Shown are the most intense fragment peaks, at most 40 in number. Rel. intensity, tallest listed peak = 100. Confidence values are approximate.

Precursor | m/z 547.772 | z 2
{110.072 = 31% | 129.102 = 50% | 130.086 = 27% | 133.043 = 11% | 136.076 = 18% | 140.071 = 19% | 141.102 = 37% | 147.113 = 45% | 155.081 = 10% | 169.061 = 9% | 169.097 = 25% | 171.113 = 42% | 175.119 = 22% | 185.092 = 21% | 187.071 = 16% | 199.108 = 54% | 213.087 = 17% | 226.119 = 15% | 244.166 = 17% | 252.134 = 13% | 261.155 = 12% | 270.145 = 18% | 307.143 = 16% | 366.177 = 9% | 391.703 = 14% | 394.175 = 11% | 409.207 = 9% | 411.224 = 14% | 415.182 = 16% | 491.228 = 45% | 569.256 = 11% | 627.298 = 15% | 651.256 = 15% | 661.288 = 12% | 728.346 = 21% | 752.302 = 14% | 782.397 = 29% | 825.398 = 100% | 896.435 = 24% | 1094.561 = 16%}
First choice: TPAPTTDTYK - confident
Mods: none
Chemical formula: C48H75N11O18
Matched intensity: 56%
Cleavages seen: 6 of 9
Precursor neutral mass: 1093.529 Da
Peak labels:
{110.072 = 31% ? | 129.102 = 50% y1-H2O | 130.086 = 27% y1-NH3 | 133.043 = 11% ? | 136.076 = 18% Y immonium | 140.071 = 19% ? | 141.102 = 37% PA-CO internal | 147.113 = 45% y1 | 155.081 = 10% ? | 169.061 = 9% ? | 169.097 = 25% PA internal | 171.113 = 42% a2 | 175.119 = 22% ? | 185.092 = 21% ? | 187.071 = 16% ? | 199.108 = 54% b2 | 213.087 = 17% ? | 226.119 = 15% ? | 244.166 = 17% ? | 252.134 = 13% b3-H2O | 261.155 = 12% ? | 270.145 = 18% b3 | 307.143 = 16% ? | 366.177 = 9% ? | 391.703 = 14% ? | 394.175 = 11% ? | 409.207 = 9% ? | 411.224 = 14% y3 | 415.182 = 16% PTTD internal | 491.228 = 45% ? | 569.256 = 11% ? | 627.298 = 15% y5 | 651.256 = 15% ? | 661.288 = 12% ? | 728.346 = 21% y6 | 752.302 = 14% ? | 782.397 = 29% ? | 825.398 = 100% y7 | 896.435 = 24% y8 | 1094.561 = 16% ?}

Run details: The study covers Spodoptera frugiperda and Trichoplusia ni. Conditions of this sample: strain: Sf21; material: cells; extract: tryptic peptides, high pH reversed-phase prefractionated; method: MaxQuant Andromeda peak list, HCD FTMS. Digest: trypsin. Charge deconvolution was applied to those fragments whose charge was readable.